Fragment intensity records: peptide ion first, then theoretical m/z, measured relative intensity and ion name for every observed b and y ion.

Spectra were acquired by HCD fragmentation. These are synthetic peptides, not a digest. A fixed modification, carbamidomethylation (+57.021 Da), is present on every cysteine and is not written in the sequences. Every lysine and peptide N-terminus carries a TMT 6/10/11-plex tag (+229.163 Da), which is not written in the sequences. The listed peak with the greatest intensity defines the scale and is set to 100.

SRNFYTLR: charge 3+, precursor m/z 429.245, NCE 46
175.1190	100.0 [y1];
237.1553	23.0 [b2^2+];
288.2030	19.0 [y2];
294.1768	25.0 [b3^2+];
317.2022	25.0 [b1];
367.7110	11.0 [b4^2+];
389.2507	41.0 [y3];
552.3140	27.0 [y4];
699.3824	8.0 [y5];
734.4147	5.0 [b4];
813.4254	16.0 [y6]

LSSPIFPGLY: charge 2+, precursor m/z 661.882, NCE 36
182.0812	9.0 [y1];
295.1652	12.0 [y2];
343.2543	9.0 [b1];
352.1867	3.0 [y3];
430.2863	11.0 [b2];
449.2395	31.0 [y4];
517.3184	38.0 [b3];
614.3711	5.0 [b4];
727.4551	100.0 [b5];
874.5236	63.0 [b6];
1028.5978	18.0 [b8]

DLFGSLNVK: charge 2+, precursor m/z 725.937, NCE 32
345.1971	100.0 [b1];
376.2757	82.0 [y1];
458.2812	74.0 [b2];
475.3441	31.0 [y2];
589.3871	42.0 [y3];
605.3496	57.0 [b3];
662.3711	23.0 [b4];
702.4711	23.0 [y4];
749.4031	28.0 [b5];
789.5032	18.0 [y5];
846.5247	60.0 [y6];
862.4872	20.0 [b6];
976.5301	33.0 [b7];
993.5930	40.0 [y7];
1075.5985	24.0 [b8];
1106.6771	27.0 [y8]

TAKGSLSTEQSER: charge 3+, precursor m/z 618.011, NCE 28
175.1190	100.0 [y1];
304.1616	5.0 [y2];
331.2179	20.0 [b1];
375.1748	2.0 [y6^2+];
380.2601	16.0 [b3^2+];
391.1936	7.0 [y3];
402.2550	9.0 [b2];
408.7708	11.0 [b4^2+];
452.2868	31.0 [b5^2+];
508.8289	38.0 [b6^2+];
519.2521	39.0 [y4];
552.3448	37.0 [b7^2+];
602.8687	31.0 [b8^2+];
648.2947	7.0 [y5];
667.3900	90.0 [b9^2+];
725.8886	16.0 [y11^2+];
731.4193	52.0 [b10^2+];
749.3424	12.0 [y6];
759.5129	2.0 [b3];
761.4072	39.0 [y12^2+];
774.9353	28.0 [b11^2+];
836.3745	33.0 [y7];
839.4566	67.0 [b12^2+];
903.5664	2.0 [b5];
949.4585	14.0 [y8];
1016.6505	2.0 [b6];
1036.4906	9.0 [y9];
1093.5120	25.0 [y10]

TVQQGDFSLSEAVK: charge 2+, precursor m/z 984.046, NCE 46
331.2179	100.0 [b1];
376.2757	43.0 [y1];
430.2863	46.0 [b2];
475.3441	13.0 [y2];
546.3813	12.0 [y3];
558.3448	32.0 [b3];
675.4238	3.0 [y4];
686.4034	10.0 [b4];
743.4249	5.0 [b5];
762.4559	5.0 [y5];
858.4518	27.0 [b6];
875.5400	1.0 [y6];
1005.5203	4.0 [b7];
1092.5522	3.0 [b8]

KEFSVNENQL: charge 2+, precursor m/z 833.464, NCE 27
260.1605	6.0 [y2];
374.2034	7.0 [y3];
503.2460	2.0 [y4];
525.3234	7.0 [b5^2+];
582.3448	10.0 [b6^2+];
587.4281	4.0 [b1];
617.2889	4.0 [y5];
646.8661	25.0 [b7^2+];
703.8876	41.0 [b8^2+];
716.4707	5.0 [b2];
767.9169	100.0 [b9^2+];
863.5391	4.0 [b3];
950.5712	3.0 [b4];
1049.6395	8.0 [b5];
1163.6825	5.0 [b6];
1292.7251	6.0 [b7];
1406.7679	6.0 [b8]

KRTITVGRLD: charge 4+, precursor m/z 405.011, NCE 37
134.0448	15.1 [y1];
247.1288	14.0 [y2];
248.5146	21.5 [b2^3+];
280.1635	2.1 [y5^2+];
282.1971	10.8 [b3^3+];
294.2177	12.9 [b1^2+];
319.8918	4.3 [b4^3+];
353.5744	10.8 [b5^3+];
386.5972	5.4 [b6^3+];
403.2299	3.2 [y3];
405.6044	26.9 [b7^3+];
422.7921	11.8 [b3^2+];
457.6381	5.4 [b8^3+];
460.2514	100.0 [y4];
479.3341	3.2 [b4^2+];
529.8580	16.1 [b5^2+];
559.3198	64.5 [y5];
579.3922	4.3 [b6^2+];
607.9029	12.9 [b7^2+];
660.3675	53.8 [y6];
773.4516	9.7 [y7];
874.4993	6.5 [y8]

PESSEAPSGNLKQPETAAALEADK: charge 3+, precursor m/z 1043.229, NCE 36
376.2757	100.0 [y1];
456.2656	28.0 [b2];
491.3027	16.0 [y2];
543.2976	12.0 [b3];
562.3398	32.0 [y3];
630.3297	12.0 [b4];
691.3824	20.0 [y4];
759.3722	44.0 [b5];
804.4664	16.0 [y5];
828.4539	48.0 [b12^2+];
830.4093	52.0 [b6];
875.5035	20.0 [y6];
892.4832	56.0 [b13^2+];
915.5223	8.0 [y13^2+];
946.5406	16.0 [y7];
1005.5308	8.0 [b15^2+];
1014.4941	8.0 [b8];
1017.5778	12.0 [y8];
1091.5732	4.0 [b17^2+];
1118.6255	16.0 [y9];
1127.0918	8.0 [b18^2+];
1149.6389	8.0 [y18^2+];
1162.6104	8.0 [b19^2+];
1298.6426	12.0 [b11];
1344.7208	56.0 [y11];
1472.7794	8.0 [y12]